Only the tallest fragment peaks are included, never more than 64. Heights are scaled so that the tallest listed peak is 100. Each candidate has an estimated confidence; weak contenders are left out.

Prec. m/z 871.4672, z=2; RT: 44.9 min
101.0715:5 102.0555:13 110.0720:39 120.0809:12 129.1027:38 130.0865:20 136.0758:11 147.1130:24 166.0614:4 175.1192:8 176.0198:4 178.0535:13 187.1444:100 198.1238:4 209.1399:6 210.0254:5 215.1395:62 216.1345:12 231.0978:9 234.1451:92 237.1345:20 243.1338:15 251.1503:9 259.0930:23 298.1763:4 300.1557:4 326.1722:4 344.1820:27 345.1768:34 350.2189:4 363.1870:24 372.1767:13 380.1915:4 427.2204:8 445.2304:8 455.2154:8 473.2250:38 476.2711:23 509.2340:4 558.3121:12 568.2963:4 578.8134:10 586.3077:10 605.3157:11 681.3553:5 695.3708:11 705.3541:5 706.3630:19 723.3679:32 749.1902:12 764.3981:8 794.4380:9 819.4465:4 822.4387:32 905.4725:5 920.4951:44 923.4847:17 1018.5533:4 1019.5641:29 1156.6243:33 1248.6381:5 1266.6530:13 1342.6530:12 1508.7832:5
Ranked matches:
1. TIEELHVTITEIESK (99%)
Matched intensity: 90%
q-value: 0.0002
Precursor neutral mass: 1740.920 Da
Ions assigned:
mz,ion
187.1444,a2
234.1451,y2
215.1395,b2
920.4951,y8
110.0720,imm. H
473.2250,b4
129.1027,y1-H2O
345.1768,y3-H2O
1156.6243,y10
723.3679,b6
822.4387,b7
1019.5641,y9
344.1820,b3
363.1870,y3
147.1130,y1
259.0930,int. EE
476.2711,y4
130.0865,y1-NH3
237.1345,int. HV
706.3630,y6
923.4847,b8
243.1338,int. IE
372.1767,int. IEE
1266.6530,b11
102.0555,imm. E
558.3121,a5
216.1345,y2-H2O
695.3708,a6
605.3157,y5
586.3077,b5
578.8134,y10²⁺
794.4380,a7
231.0978,int. TE
251.1503,int. LH
445.2304,a4
764.3981,y13²⁺
455.2154,b4-H2O
209.1399,int. HV-CO
705.3541,b6-H2O
1508.7832,b13
905.4725,b8-H2O
1248.6381,b11-H2O
819.4465,y7
568.2963,b5-H2O
326.1722,b3-H2O
1018.5533,b9-H2O
509.2340,int. EELH
350.2189,int. LHV
380.1915,int. ELH

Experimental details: The sample analysed here came from Macrostomum lignano. Recorded for this sample: strain: DV1; material: tail tissue; extract: deglycosylated. Digestion was done with trypsin. The peptide ions were fragmented by HCD; the mass spectrometer was Q Exactive.